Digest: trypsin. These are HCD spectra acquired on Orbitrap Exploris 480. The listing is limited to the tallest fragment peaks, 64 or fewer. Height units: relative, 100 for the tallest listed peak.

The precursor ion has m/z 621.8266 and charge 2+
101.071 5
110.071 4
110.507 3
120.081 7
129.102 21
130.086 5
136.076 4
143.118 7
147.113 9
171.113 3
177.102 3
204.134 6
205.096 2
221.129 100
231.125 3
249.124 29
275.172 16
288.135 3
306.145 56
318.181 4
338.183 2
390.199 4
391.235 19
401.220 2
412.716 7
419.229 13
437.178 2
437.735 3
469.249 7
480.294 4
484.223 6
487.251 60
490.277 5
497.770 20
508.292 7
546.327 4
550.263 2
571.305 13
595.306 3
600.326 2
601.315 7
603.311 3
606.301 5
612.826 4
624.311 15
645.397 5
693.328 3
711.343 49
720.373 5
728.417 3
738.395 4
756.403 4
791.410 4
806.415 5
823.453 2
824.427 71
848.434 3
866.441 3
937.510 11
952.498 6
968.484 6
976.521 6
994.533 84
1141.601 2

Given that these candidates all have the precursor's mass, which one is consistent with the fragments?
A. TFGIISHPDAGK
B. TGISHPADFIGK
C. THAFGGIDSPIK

Best fit: A
Number of matched b and y ions: 19 for A, 4 for B and 3 for C.

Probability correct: 99%
Fragment matches:
H immonium: 110.071
F immonium: 120.081
y1-H2O: 129.102
y1-NH3: 130.086
internal GI-CO: 143.118
y1: 147.113
internal GI: 171.113
internal FG-CO: 177.102
y2: 204.134
internal FG: 205.096
a2: 221.129
b2: 249.124
y3: 275.172
b3-H2O: 288.135
b3: 306.145
internal FGI: 318.181
internal ISH: 338.183
y4: 390.199
a4: 391.235
b4-H2O: 401.220
y8(2+): 412.716
b4: 419.229
internal SHPD: 437.178
y5: 487.251
y10(2+): 497.770
y11(2+): 571.305
y6-H2O: 606.301
p-H2O(2+): 612.826
y6: 624.311
y7-H2O: 693.328
y7: 711.343
b7-H2O: 738.395
b7: 756.403
y8-H2O: 806.415
y8: 824.427
y9: 937.510
b9: 968.484
y10-H2O: 976.521
y10: 994.533
y11: 1141.601